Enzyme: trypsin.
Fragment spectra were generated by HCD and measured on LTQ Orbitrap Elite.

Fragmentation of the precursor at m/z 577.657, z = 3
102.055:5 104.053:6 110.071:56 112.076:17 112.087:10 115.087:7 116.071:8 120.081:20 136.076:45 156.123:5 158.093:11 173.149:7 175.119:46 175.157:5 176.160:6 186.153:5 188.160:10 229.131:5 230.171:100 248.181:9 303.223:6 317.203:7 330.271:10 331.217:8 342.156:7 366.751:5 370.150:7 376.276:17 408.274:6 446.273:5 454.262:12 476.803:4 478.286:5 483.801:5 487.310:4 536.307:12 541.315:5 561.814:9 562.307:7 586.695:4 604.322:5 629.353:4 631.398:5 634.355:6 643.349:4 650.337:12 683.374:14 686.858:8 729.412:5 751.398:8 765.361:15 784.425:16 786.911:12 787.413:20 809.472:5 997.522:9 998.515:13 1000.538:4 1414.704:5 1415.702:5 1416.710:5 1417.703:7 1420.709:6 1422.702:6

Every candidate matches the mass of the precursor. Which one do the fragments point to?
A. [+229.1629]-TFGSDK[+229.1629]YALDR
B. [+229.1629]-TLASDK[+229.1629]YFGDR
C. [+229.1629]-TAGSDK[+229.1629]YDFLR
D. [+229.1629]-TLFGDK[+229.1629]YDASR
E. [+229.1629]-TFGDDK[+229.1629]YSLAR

The answer is [+229.1629]-TFGDDK[+229.1629]YSLAR, option E. Matches among the b and y ions: 4 for A, 2 for B, 2 for C, 2 for D and 11 for E.

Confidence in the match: confident, 99%
Fragment ions:
- 230.171: tag ion
- 175.119: y1
- 136.076: imm(Y)
- 120.081: imm(F)
- 765.361: b5
- 650.337: b4
- 158.093: y1-NH3
- 112.087: imm(R-NH3)
- 561.814: b6++
- 686.858: b8++
- 331.217: b1
- 303.223: a1
- 229.131: y2-NH3
- 478.286: b2
- 446.273: y4
- 483.801: y6++
- 541.315: y7++
- 643.349: b7++